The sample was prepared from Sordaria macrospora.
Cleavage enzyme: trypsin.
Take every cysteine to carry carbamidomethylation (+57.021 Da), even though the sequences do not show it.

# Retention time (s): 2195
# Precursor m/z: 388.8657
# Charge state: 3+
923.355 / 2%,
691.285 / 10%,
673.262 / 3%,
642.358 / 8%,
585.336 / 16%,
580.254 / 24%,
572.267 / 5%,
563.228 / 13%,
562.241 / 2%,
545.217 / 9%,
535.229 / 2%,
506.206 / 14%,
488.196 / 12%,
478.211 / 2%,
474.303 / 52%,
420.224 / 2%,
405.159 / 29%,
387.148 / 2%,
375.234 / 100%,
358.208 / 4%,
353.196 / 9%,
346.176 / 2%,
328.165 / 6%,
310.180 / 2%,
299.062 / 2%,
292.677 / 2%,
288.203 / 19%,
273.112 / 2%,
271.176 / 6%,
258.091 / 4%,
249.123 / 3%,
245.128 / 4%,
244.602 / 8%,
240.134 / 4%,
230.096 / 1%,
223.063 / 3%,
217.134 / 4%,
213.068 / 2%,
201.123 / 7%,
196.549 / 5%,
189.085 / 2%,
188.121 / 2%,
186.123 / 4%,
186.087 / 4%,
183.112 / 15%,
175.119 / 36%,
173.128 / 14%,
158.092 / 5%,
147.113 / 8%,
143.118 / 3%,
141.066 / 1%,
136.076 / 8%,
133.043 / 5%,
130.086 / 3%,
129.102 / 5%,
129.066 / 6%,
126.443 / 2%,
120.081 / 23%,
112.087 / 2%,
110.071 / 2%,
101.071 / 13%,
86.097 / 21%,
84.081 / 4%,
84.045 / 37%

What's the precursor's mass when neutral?
First m/z − 1.00728, then × 3: 1163.575 Da.

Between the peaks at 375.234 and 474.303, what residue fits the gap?
The gap is 99.069, which matches valine (V), residue mass 99.068.

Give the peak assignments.
175.119 (y1), 288.203 (y2), 375.234 (y3), 188.121 (y3²⁺), 474.303 (y4), 258.091 (b2), 405.159 (b3), 506.206 (b4), 563.228 (b5), 691.285 (b6), 158.092 (y1-NH3), 271.176 (y2-NH3), 358.208 (y3-NH3), 585.336 (y5-NH3), 292.677 (y5-H2O²⁺), 642.358 (y6-NH3), 387.148 (b3-H2O), 488.196 (b4-H2O), 545.217 (b5-H2O), 133.043 (a1), 230.096 (a2), 478.211 (a4), 535.229 (a5), 173.128 (internal-SI-CO), 183.112 (internal-SI-H2O), 186.087 (internal-GQ), 201.123 (internal-SI), 217.134 (internal-PF-CO), 245.128 (internal-PF), 249.123 (internal-FT), 328.165 (internal-PFT-H2O), 346.176 (internal-PFT), 84.045 (immonium Q-NH3), 86.097 (immonium L/I), 101.071 (immonium Q), 112.087 (immonium R-NH3), 120.081 (immonium F)

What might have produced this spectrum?
CPFTGQVSIR (high)